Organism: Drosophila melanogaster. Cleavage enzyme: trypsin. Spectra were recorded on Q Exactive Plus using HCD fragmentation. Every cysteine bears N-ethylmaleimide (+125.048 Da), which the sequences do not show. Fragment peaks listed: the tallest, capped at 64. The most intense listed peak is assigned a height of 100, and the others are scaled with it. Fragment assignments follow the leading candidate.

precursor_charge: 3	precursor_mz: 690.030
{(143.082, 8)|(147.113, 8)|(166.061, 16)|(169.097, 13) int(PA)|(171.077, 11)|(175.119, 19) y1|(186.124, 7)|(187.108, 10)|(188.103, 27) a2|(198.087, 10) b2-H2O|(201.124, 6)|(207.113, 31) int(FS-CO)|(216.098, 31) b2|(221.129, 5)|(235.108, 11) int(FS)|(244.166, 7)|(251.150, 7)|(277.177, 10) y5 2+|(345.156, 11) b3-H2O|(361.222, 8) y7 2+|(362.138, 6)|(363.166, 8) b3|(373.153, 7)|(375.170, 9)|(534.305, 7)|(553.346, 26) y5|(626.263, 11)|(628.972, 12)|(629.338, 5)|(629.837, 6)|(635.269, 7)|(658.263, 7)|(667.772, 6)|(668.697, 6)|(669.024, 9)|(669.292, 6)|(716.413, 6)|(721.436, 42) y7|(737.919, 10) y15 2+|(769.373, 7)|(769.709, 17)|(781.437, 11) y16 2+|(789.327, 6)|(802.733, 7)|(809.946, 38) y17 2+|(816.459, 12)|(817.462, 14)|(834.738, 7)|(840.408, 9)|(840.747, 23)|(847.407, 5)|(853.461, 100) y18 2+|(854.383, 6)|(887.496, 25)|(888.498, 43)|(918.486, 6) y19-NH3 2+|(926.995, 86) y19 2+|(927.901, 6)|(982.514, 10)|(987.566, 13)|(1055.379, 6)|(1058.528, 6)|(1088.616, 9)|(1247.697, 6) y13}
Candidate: NTFSGSARPFGGPAPAPAPIR, probable, 90%
Calculated mass: 2067.0650 Da | Bonds covered: 9 of 20 | Protein: LEM domain-containing protein Bocksbeutel (bocks, Q709R6) | Organism: Drosophila melanogaster | Neutral mass: 2067.068 Da